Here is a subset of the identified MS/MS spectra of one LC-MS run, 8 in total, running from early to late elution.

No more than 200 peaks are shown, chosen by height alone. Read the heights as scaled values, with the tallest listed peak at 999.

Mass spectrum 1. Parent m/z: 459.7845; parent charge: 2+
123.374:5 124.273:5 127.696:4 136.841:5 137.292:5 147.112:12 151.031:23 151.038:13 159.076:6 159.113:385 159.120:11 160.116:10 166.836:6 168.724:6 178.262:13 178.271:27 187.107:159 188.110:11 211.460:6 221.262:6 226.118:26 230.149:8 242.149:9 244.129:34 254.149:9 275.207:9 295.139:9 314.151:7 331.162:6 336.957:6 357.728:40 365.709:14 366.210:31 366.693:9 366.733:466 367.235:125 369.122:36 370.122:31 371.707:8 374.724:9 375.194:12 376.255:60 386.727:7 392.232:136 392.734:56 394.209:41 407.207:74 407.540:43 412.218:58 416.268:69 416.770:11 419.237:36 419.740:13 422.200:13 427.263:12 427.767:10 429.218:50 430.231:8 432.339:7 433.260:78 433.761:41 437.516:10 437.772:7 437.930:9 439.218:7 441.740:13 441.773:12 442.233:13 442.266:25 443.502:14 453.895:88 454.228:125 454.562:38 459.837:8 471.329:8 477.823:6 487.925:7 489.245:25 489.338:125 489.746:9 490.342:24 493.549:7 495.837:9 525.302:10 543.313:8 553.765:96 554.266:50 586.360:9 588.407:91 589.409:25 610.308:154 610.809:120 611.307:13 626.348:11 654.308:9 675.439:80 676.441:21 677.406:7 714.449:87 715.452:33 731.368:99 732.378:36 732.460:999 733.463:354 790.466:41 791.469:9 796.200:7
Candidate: SVGSVITKK
Confidence in the match: almost certain
What each peak is: 147.112 -> y1; 159.113 -> a2; 160.116 -> a2 iso1; 187.107 -> b2; 188.110 -> b2 iso1; 226.118 -> b3-H2O; 230.149 -> int. TK; 244.129 -> b3; 275.207 -> y2; 331.162 -> b4; 357.728 -> y7-H2O^2; 366.733 -> y7^2; 367.235 -> y7^2 iso1; 376.255 -> y3; 386.727 -> b8^2; 412.218 -> b5-H2O; 416.268 -> y8^2; 416.770 -> y8^2 iso1; 430.231 -> b5; 471.329 -> y4-H2O; 489.338 -> y4; 490.342 -> y4 iso1; 525.302 -> b6-H2O; 543.313 -> b6; 588.407 -> y5; 589.409 -> y5 iso1; 626.348 -> b7-H2O; 675.439 -> y6; 676.441 -> y6 iso1; 714.449 -> y7-H2O; 715.452 -> y7-H2O iso1; 732.460 -> y7; 733.463 -> y7 iso1

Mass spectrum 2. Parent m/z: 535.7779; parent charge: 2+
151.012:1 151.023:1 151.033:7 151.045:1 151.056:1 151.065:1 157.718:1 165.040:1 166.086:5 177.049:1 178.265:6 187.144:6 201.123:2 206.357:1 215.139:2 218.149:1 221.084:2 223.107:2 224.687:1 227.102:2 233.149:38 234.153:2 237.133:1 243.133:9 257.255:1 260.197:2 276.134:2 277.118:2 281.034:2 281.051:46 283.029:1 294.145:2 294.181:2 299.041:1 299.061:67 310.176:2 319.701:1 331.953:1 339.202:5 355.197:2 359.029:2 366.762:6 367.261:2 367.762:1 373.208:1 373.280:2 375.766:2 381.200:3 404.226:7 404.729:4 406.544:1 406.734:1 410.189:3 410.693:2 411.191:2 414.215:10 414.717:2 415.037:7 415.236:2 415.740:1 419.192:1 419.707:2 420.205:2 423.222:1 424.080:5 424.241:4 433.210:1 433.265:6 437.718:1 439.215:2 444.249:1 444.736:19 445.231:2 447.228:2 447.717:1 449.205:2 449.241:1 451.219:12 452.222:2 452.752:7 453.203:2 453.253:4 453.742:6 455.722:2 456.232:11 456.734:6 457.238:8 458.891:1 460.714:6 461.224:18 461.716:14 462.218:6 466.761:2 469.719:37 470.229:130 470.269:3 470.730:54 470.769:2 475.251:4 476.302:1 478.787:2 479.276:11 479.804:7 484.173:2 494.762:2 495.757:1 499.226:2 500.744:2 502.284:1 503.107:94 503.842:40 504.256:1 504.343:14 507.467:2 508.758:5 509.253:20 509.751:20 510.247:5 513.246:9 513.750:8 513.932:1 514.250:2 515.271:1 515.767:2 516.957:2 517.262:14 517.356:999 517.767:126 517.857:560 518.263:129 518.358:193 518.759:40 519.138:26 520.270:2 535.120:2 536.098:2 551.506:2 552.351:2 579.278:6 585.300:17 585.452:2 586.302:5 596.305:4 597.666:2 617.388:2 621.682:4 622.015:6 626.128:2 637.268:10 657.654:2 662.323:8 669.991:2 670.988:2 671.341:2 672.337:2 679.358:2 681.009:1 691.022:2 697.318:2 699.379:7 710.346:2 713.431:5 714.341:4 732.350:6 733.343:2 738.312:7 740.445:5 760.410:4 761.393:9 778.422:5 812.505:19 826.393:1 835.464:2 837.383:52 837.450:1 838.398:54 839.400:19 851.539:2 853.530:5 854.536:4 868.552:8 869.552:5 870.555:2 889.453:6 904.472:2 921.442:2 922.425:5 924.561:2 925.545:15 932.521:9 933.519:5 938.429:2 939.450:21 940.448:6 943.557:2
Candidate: QPLEQNQTI
Confidence in the match: highly likely
What each peak is: 215.139 -> y2-H2O; 233.149 -> y2; 234.153 -> y2 iso1; 339.202 -> b3; 451.219 -> b4-NH3; 452.222 -> b4-NH3 iso1; 457.238 -> y4-H2O; 475.251 -> y4; 579.278 -> b5-NH3; 585.300 -> y5-H2O; 586.302 -> y5-H2O iso1; 596.305 -> b5; 710.346 -> b6; 714.341 -> y6-H2O; 732.350 -> y6; 838.398 -> b7; 839.400 -> b7 iso1; 921.442 -> b8-H2O; 922.425 -> b8-NH3; 939.450 -> b8; 940.448 -> b8 iso1

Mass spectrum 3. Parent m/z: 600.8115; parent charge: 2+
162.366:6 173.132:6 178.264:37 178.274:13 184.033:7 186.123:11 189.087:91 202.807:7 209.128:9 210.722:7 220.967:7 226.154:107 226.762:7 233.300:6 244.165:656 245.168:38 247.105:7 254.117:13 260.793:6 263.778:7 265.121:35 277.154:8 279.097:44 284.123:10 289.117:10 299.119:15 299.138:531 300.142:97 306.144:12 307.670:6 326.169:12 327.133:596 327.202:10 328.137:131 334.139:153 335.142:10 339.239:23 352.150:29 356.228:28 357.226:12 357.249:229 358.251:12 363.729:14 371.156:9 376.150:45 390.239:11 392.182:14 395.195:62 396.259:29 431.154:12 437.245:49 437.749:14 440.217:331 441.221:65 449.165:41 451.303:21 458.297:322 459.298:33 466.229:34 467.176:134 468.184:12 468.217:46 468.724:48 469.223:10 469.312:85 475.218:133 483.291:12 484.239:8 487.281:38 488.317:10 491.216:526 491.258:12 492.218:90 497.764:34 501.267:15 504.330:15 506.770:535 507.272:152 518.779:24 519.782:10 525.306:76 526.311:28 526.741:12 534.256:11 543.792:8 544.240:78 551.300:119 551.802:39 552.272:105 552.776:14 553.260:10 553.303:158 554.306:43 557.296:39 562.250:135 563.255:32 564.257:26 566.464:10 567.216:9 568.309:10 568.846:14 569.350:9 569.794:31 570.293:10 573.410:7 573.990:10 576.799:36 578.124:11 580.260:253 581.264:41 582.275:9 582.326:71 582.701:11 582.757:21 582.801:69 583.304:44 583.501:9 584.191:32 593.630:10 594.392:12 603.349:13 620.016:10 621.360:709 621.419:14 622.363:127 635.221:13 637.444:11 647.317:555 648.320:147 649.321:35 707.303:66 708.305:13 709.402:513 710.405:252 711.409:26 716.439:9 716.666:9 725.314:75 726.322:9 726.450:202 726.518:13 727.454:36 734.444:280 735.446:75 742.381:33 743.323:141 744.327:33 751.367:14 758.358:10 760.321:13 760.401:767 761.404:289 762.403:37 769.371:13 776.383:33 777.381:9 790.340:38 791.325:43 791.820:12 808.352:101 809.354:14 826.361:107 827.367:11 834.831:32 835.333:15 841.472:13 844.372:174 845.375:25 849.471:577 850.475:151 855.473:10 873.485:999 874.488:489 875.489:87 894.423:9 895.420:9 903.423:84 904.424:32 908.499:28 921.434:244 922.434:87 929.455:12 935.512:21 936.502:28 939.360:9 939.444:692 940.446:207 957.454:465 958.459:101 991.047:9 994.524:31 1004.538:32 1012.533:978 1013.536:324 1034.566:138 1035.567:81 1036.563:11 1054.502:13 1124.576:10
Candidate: STYDLYTIPK
Confidence in the match: almost certain
What each peak is: 189.087 -> b2; 226.154 -> y2-H2O; 244.165 -> y2; 245.168 -> y2 iso1; 277.154 -> int. LY; 279.097 -> int. YD; 334.139 -> b3-H2O; 335.142 -> b3-H2O iso1; 339.239 -> y3-H2O; 352.150 -> b3; 357.249 -> y3; 358.251 -> y3 iso1; 392.182 -> int. YDL; 449.165 -> b4-H2O; 458.297 -> y4; 459.298 -> y4 iso1; 467.176 -> b4; 468.184 -> b4 iso1; 497.764 -> y8-H2O^2; 506.770 -> y8^2; 507.272 -> y8^2 iso1; 557.296 -> y9^2; 562.250 -> b5-H2O; 563.255 -> b5-H2O iso1; 580.260 -> b5; 581.264 -> b5 iso1; 603.349 -> y5-H2O; 621.360 -> y5; 622.363 -> y5 iso1; 716.439 -> y6-H2O; 725.314 -> b6-H2O; 726.322 -> b6-H2O iso1; 734.444 -> y6; 735.446 -> y6 iso1; 743.323 -> b6; 744.327 -> b6 iso1; 826.361 -> b7-H2O; 827.367 -> b7-H2O iso1; 844.372 -> b7; 845.375 -> b7 iso1; 849.471 -> y7; 850.475 -> y7 iso1; 929.455 -> a8; 939.444 -> b8-H2O; 940.446 -> b8-H2O iso1; 957.454 -> b8; 958.459 -> b8 iso1; 994.524 -> y8-H2O; 1012.533 -> y8; 1013.536 -> y8 iso1; 1054.502 -> b9

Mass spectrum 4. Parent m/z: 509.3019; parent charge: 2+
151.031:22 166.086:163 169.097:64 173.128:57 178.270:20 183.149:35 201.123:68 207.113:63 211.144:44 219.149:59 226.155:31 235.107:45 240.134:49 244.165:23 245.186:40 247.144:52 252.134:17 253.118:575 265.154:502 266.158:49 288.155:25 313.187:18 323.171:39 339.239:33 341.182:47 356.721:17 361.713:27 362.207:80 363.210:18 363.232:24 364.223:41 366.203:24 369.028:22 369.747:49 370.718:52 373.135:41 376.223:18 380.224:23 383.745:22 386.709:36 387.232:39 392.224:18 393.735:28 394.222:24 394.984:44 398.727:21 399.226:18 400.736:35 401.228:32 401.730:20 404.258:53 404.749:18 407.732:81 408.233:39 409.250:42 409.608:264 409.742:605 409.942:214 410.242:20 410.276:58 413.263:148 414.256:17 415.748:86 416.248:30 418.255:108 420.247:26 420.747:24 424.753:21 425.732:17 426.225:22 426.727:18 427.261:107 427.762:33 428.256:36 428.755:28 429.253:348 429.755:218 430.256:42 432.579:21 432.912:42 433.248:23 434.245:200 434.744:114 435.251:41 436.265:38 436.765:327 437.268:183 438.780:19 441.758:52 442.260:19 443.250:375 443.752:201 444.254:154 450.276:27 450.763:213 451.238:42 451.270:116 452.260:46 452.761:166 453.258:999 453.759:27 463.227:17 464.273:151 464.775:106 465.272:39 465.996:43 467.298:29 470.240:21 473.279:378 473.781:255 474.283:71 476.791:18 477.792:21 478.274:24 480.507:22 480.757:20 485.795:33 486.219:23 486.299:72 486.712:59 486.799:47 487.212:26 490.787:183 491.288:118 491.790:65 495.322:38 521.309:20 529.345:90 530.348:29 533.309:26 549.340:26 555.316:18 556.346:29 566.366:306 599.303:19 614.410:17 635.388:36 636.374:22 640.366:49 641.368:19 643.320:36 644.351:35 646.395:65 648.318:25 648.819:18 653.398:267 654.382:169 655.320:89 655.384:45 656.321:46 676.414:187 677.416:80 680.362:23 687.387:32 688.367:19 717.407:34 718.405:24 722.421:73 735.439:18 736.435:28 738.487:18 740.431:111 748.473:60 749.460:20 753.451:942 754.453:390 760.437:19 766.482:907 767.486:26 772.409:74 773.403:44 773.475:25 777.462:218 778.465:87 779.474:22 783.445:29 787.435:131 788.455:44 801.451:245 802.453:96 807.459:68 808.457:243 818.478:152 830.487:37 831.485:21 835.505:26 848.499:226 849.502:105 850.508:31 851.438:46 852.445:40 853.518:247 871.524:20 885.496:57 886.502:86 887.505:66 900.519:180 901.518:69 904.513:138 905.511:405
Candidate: IPKDTVVFV
Confidence in the match: almost certain
What each peak is: 183.149 -> a2; 211.144 -> b2; 247.144 -> y2-H2O; 265.154 -> y2; 266.158 -> y2 iso1; 339.239 -> b3; 364.223 -> y3; 441.758 -> b8-H2O^2; 442.260 -> b8-H2O^2 iso1; 450.763 -> b8^2; 452.761 -> y8^2; 555.316 -> b5; 636.374 -> b6-H2O; 654.382 -> b6; 655.384 -> b6 iso1; 735.439 -> b7-H2O; 753.451 -> b7; 754.453 -> b7 iso1; 807.459 -> y7; 886.502 -> y8-H2O; 887.505 -> y8-H2O iso1; 900.519 -> b8; 901.518 -> b8 iso1; 904.513 -> y8
Likely also present: APATFRQLL, charge 2, m/z 508.80; its peaks: 169.097 -> b2; 240.134 -> b3; 245.186 -> y2; 341.182 -> b4; 529.345 -> y4; 644.351 -> b6; 676.414 -> y5; 772.409 -> b7; 777.462 -> y6; 848.499 -> y7; 885.496 -> b8

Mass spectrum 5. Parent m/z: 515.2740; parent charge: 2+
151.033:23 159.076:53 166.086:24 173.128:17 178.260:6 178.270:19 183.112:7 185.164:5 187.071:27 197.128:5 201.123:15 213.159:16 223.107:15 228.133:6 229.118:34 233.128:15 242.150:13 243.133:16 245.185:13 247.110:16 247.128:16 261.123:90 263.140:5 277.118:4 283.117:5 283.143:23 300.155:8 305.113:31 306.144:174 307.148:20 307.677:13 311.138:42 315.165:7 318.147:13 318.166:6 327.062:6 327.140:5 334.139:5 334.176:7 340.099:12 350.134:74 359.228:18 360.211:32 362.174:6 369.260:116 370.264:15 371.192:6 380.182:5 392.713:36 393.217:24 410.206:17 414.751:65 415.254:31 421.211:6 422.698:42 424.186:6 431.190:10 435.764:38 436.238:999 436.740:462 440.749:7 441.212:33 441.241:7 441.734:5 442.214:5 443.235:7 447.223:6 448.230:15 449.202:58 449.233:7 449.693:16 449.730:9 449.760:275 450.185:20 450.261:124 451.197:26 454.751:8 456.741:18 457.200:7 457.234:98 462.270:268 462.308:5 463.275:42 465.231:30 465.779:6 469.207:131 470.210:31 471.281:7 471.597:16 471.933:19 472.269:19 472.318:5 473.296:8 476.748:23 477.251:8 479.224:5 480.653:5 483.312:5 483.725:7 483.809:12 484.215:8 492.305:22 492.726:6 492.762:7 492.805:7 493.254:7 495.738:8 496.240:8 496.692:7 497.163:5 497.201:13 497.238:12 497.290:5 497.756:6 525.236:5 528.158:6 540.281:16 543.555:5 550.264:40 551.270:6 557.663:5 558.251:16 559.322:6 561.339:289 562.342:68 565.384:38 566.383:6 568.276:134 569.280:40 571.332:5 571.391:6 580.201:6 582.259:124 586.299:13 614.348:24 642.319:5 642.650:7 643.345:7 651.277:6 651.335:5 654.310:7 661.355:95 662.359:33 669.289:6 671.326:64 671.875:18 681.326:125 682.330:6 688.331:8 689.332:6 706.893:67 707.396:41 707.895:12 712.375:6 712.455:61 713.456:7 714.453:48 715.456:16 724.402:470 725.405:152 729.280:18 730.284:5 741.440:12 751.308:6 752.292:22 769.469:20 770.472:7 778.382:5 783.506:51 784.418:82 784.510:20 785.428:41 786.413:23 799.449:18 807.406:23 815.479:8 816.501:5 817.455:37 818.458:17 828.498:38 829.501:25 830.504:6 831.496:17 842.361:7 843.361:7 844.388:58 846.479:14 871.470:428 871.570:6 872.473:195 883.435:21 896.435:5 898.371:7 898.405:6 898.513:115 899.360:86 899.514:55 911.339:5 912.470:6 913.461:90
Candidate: SAFYVPFAK
Confidence in the match: almost certain
What each peak is: 159.076 -> b2; 197.128 -> int. VP; 201.123 -> y2-NH3; 263.140 -> int. YV; 283.143 -> int. FY-CO; 306.144 -> b3; 307.148 -> b3 iso1; 311.138 -> int. FY; 410.206 -> int. FYV; 436.238 -> y7^2; 436.740 -> y7^2 iso1; 441.212 -> a4; 442.214 -> a4 iso1; 451.197 -> b4-H2O; 462.270 -> y4; 463.275 -> y4 iso1; 469.207 -> b4; 470.210 -> b4 iso1; 540.281 -> a5; 550.264 -> b5-H2O; 551.270 -> b5-H2O iso1; 561.339 -> y5; 562.342 -> y5 iso1; 568.276 -> b5; 569.280 -> b5 iso1; 724.402 -> y6; 725.405 -> y6 iso1; 871.470 -> y7; 872.473 -> y7 iso1; 883.435 -> b8
Likely also present: LVRPVFGEL, charge 2, m/z 515.31; its peaks: 213.159 -> b2; 318.166 -> y3; 369.260 -> b3; 465.231 -> y4; 565.384 -> b5; 661.355 -> y6; 712.455 -> b6; 769.469 -> b7; 817.455 -> y7; 898.513 -> b8

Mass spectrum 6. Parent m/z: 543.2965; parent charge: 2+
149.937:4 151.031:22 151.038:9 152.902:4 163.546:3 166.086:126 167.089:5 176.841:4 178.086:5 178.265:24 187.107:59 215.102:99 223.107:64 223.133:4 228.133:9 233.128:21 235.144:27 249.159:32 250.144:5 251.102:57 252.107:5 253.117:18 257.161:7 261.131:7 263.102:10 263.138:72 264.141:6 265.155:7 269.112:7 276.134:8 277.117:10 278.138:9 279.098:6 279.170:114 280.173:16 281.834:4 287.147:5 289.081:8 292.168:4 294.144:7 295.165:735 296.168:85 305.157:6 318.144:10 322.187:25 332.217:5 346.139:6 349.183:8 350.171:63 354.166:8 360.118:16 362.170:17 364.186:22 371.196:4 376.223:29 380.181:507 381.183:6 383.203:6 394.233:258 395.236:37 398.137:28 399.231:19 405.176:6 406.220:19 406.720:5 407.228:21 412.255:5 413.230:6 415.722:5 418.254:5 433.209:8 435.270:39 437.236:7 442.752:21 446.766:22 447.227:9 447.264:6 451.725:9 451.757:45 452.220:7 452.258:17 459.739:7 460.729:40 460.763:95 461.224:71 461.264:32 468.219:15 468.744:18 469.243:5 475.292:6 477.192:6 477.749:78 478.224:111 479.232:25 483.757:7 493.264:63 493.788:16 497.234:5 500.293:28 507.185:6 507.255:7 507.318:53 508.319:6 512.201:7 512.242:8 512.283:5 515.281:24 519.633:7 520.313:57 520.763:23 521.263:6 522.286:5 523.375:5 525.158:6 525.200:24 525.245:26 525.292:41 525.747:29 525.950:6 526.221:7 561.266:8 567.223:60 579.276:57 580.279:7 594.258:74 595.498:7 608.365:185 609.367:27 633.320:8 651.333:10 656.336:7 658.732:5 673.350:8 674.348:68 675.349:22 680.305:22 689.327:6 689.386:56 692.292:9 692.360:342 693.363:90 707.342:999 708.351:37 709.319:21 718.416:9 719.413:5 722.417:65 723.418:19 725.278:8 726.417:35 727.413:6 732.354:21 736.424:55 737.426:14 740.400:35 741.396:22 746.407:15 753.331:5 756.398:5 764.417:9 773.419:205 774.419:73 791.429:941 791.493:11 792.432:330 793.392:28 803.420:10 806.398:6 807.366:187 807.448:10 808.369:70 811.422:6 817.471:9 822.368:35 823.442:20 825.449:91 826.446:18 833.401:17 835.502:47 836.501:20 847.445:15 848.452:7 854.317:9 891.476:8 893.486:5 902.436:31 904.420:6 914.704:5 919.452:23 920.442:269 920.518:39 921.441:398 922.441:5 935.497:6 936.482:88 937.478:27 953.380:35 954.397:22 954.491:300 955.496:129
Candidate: SYVQTLVYI
Confidence in the match: almost certain
What each peak is: 223.107 -> a2; 228.133 -> int. VQ; 235.144 -> int. YV-CO; 251.102 -> b2; 252.107 -> b2 iso1; 263.138 -> int. YV; 264.141 -> int. YV iso1; 295.165 -> y2; 296.168 -> y2 iso1; 350.171 -> b3; 376.223 -> y3-H2O; 394.233 -> y3; 395.236 -> y3 iso1; 478.224 -> b4; 479.232 -> b4 iso1; 507.318 -> y4; 508.319 -> y4 iso1; 561.266 -> b5-H2O; 579.276 -> b5; 580.279 -> b5 iso1; 608.365 -> y5; 609.367 -> y5 iso1; 674.348 -> b6-H2O; 675.349 -> b6-H2O iso1; 692.360 -> b6; 693.363 -> b6 iso1; 718.416 -> y6-H2O; 719.413 -> y6-H2O iso1; 736.424 -> y6; 737.426 -> y6 iso1; 773.419 -> b7-H2O; 774.419 -> b7-H2O iso1; 791.429 -> b7; 792.432 -> b7 iso1; 936.482 -> b8-H2O; 937.478 -> b8-H2O iso1; 954.491 -> b8; 955.496 -> b8 iso1
Likely also present: SYM(+15.99)PVIDVF, charge 2, m/z 543.76; its peaks: 166.086 -> y1; 265.155 -> y2; 380.181 -> y3; 398.137 -> b3; 493.264 -> y4; 594.258 -> b5; 689.386 -> y6; 707.342 -> b6; 822.368 -> b7; 921.441 -> b8

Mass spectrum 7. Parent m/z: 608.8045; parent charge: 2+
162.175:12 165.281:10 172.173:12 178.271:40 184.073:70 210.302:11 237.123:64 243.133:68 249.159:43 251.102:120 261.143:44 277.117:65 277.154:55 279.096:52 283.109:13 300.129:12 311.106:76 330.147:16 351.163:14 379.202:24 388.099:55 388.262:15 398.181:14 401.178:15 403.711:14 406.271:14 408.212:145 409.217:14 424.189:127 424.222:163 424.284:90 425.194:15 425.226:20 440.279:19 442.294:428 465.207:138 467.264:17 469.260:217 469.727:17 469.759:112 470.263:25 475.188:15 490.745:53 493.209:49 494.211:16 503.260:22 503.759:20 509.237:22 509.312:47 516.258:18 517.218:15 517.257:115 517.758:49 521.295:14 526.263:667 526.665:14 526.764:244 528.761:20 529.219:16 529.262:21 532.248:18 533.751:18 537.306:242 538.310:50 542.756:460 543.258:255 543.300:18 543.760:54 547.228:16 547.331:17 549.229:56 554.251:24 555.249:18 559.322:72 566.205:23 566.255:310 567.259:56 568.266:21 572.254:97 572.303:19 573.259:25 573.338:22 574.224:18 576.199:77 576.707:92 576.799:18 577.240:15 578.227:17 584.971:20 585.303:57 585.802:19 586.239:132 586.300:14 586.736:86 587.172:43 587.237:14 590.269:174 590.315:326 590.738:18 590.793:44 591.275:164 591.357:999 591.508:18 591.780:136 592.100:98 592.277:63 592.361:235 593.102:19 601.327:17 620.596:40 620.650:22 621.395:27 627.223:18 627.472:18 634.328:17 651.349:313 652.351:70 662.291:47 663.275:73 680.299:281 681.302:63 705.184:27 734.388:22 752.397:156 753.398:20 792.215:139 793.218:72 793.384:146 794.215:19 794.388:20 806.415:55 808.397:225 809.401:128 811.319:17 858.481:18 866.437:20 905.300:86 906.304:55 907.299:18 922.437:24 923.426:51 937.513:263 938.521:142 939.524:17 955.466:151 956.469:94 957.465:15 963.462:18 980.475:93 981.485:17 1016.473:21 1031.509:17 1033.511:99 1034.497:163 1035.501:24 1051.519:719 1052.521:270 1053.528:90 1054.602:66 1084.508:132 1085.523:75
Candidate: IYFLNTNNAF
Confidence in the match: almost certain
What each peak is: 237.123 -> y2; 249.159 -> a2; 277.154 -> b2; 300.129 -> int. NNA; 351.163 -> y3; 401.178 -> int. TNNA; 424.222 -> b3; 425.226 -> b3 iso1; 465.207 -> y4; 509.312 -> a4; 537.306 -> b4; 538.310 -> b4 iso1; 549.229 -> y5-NH3; 566.255 -> y5; 567.259 -> y5 iso1; 568.266 -> y5 iso2; 634.328 -> b5-NH3; 651.349 -> b5; 652.351 -> b5 iso1; 662.291 -> y6-H2O; 663.275 -> y6-NH3; 680.299 -> y6; 681.302 -> y6 iso1; 734.388 -> b6-H2O; 752.397 -> b6; 753.398 -> b6 iso1; 793.384 -> y7; 794.388 -> y7 iso1; 866.437 -> b7; 922.437 -> y8-H2O; 923.426 -> y8-NH3; 963.462 -> b8-NH3; 980.475 -> b8; 981.485 -> b8 iso1; 1033.511 -> b9-H2O; 1034.497 -> b9-NH3; 1035.501 -> b9-NH3 iso1; 1051.519 -> b9; 1052.521 -> b9 iso1; 1053.528 -> b9 iso2
Likely also present: DYPRYLFEI, charge 2, m/z 608.31; its peaks: 261.143 -> y2; 279.096 -> b2; 408.212 -> y3; 521.295 -> y4; 532.248 -> b4; 808.397 -> b6; 937.513 -> y7; 955.466 -> b7; 1084.508 -> b8

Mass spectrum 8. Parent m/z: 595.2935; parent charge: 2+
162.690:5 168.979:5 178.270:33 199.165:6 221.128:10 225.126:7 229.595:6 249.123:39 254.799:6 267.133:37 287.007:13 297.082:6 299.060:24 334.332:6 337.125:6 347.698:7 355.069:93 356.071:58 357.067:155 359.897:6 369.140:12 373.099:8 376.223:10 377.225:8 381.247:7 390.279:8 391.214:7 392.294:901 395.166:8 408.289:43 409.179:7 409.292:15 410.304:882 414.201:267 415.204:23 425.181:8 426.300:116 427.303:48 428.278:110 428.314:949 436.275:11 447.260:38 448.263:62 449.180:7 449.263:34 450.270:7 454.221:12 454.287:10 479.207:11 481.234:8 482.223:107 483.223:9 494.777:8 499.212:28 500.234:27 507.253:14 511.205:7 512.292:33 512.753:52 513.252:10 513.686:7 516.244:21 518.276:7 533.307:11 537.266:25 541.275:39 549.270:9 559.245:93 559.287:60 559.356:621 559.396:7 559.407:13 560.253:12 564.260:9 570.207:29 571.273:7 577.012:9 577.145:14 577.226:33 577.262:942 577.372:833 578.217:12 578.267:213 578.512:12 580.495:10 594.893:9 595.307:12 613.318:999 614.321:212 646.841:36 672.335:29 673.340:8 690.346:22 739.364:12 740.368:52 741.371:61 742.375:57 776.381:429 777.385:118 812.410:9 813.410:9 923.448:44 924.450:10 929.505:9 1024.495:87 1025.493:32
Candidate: EQELIYFTF
Confidence in the match: almost certain
What each peak is: 249.123 -> y2-H2O; 267.133 -> y2; 369.140 -> b3-H2O; 414.201 -> y3; 415.204 -> y3 iso1; 482.223 -> b4-H2O; 483.223 -> b4-H2O iso1; 500.234 -> b4; 577.262 -> y4; 578.267 -> y4 iso1; 613.318 -> b5; 614.321 -> b5 iso1; 672.335 -> y5-H2O; 673.340 -> y5-H2O iso1; 690.346 -> y5; 776.381 -> b6; 777.385 -> b6 iso1; 923.448 -> b7; 924.450 -> b7 iso1; 1024.495 -> b8; 1025.493 -> b8 iso1

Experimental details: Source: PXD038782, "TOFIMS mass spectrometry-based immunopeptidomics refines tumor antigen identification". This one is from Homo sapiens. Sample conditions: extract: HLA ligand immunoaffinity purification; method: Orbitrap Fusion Lumos DDA. Was there a digestion step? No, the peptides were measured without protease treatment. Peptide fragmentation: CID.